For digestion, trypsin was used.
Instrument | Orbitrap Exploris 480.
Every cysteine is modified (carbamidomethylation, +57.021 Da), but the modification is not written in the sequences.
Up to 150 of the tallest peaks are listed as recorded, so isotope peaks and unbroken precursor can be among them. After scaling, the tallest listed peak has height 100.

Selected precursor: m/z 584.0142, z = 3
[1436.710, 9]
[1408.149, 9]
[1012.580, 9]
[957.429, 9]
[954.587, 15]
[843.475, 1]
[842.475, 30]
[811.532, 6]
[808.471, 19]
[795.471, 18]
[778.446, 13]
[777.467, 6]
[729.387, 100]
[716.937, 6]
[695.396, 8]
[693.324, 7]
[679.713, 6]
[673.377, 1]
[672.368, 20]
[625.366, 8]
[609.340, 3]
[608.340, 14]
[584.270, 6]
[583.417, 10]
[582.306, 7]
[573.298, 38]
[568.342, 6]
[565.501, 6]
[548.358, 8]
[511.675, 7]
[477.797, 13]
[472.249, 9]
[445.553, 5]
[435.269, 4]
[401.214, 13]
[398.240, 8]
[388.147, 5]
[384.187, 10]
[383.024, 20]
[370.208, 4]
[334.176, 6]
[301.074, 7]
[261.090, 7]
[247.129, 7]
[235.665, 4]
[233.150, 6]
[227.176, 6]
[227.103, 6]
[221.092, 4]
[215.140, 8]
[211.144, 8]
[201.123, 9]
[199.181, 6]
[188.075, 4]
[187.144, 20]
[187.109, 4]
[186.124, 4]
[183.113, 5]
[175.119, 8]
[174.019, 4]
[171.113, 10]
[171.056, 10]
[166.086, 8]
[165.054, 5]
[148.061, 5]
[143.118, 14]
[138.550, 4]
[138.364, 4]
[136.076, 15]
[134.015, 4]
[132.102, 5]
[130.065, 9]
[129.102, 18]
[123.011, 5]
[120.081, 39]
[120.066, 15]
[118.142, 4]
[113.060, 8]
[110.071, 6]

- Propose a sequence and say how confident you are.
  1. QVLANVLGILGVTAPER | 0.99

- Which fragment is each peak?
  175.119: y1, 401.214: y3, 472.249: y4, 573.298: y5, 672.368: y6, 729.387: y7, 842.475: y8, 1012.580: y10, 625.366: b6, 795.471: b8, 384.187: y3-NH3, 608.340: b6-NH3, 777.467: b8-H2O, 778.446: b8-NH3, 398.240: internal VLAN, 609.340: b6-NH3 iso1, 673.377: y6 iso1, 843.475: y8 iso1

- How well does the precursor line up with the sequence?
  The calculated m/z comes out at 584.0122, for an error of +3.4 ppm.

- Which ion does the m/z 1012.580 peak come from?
  The ion y10 accounts for m/z 1012.580: the last 10 residues (GILGVTAPER), charge 1+.

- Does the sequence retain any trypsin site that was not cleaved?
  Count: 0.

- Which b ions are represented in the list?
  b6 and b8.